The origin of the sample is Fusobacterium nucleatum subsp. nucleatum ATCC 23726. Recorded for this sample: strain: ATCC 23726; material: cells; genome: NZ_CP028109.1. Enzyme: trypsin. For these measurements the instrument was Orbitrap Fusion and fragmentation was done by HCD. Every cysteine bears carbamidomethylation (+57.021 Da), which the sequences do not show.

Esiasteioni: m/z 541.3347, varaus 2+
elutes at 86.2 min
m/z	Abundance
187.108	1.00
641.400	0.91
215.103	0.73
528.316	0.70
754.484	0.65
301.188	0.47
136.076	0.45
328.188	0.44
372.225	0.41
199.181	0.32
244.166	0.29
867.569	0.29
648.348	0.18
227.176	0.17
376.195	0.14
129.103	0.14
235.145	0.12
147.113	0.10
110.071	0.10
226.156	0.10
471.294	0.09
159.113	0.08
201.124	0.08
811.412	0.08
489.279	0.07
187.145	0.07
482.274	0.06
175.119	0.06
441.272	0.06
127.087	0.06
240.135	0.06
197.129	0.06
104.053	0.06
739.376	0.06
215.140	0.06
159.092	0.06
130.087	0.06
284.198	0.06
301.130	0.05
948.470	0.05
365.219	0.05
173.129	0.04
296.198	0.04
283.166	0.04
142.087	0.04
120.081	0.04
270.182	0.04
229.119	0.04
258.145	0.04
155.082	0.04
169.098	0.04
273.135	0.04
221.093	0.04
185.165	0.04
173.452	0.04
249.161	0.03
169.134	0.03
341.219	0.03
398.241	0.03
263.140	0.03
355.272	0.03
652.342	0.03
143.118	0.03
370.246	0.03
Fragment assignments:
ion	m/z
a2	187.108
y7	641.400
b2	215.103
y6	528.316
y8	754.484
y3	301.188
b3	328.188
y4	372.225
internal II-CO	199.181
y2	244.166
y9	867.569
internal II	227.176
y1-H2O	129.103
y1	147.113
y2-H2O	226.156
y5	471.294
b4	441.272
internal GP-CO	127.087
y1-NH3	130.087
internal ILG	284.198
internal LGV	270.182
internal GP	155.082
internal LGVA	341.219
Likeliest peptide: DVIILGVAGPK 0.99
Mods: none | Formula: C50H88N12O14 | Calculated mass: 1080.6543 Da | Precursor mass error: +0.5 ppm | Intensity explained: 72% | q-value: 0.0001 | From protein: Redoxin family protein (tlpA2, D5RAB5) | Species: Fusobacterium nucleatum